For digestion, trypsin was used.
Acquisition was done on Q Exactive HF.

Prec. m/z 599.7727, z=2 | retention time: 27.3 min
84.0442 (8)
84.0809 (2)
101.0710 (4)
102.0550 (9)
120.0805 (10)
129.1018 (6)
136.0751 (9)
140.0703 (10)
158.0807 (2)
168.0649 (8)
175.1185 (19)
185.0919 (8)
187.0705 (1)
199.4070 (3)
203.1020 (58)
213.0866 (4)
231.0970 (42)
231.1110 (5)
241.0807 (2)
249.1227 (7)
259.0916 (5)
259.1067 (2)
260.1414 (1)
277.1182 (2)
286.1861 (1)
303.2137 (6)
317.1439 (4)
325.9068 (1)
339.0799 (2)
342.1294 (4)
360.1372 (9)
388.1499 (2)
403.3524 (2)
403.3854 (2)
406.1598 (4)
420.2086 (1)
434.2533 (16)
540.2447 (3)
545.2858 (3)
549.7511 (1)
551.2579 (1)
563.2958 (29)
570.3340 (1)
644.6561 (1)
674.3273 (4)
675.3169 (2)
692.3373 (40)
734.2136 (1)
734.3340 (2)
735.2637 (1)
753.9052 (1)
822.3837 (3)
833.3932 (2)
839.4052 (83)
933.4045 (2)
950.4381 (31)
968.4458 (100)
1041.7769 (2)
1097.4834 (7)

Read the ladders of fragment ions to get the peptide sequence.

The precursor has m/z 599.7727 and charge 2+, which gives a neutral mass of 1197.531 Da.

Reading from the C-terminal end, the y series starts at water plus a proton (19.018):
y1 175.1185: +156.1007 = R
y2 303.2137: +128.0952 = K
y3 434.2533: +131.0396 = M
y4 563.2958: +129.0425 = E
y5 692.3373: +129.0415 = E
y6 839.4052: +147.0679 = F
y7 968.4458: +129.0406 = E
y8 1097.4834: +129.0376 = E
From the final y ion to the full peptide (MH+): 101.05 = T

Starting from a proton (1.007), the b series reads from the N-terminus:
b2 231.0970: +230.0897 = a gap consistent with E + T, or M + V
b3 360.1372: +129.0402 = E

The matched sequence, TEEFEEMKR, has a theoretical mass of 1197.534 Da.

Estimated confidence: firm, 99%
Interpreted peaks:
968.45,y7
839.41,y6
203.10,a2
231.10,b2
692.34,y5
950.44,y7-H2O
563.30,y4
175.12,y1
434.25,y3
120.08,immonium F
102.06,immonium E
360.14,b3
84.04,immonium E-H2O
249.12,int(EF-CO)
1097.48,y8
303.21,y2
259.09,int(EE)
213.09,b2-H2O
342.13,b3-H2O
406.16,int(EEF)
674.33,y5-H2O
545.29,y4-H2O
540.24,y8-H2O^2
822.38,y6-NH3
277.12,int(EF)
241.08,int(EE-H2O)
388.15,int(EEF-H2O)
84.08,immonium K-NH3
259.11,int(EF-H2O)
675.32,y5-NH3
260.14,int(MK)
420.21,y6^2
286.19,y2-NH3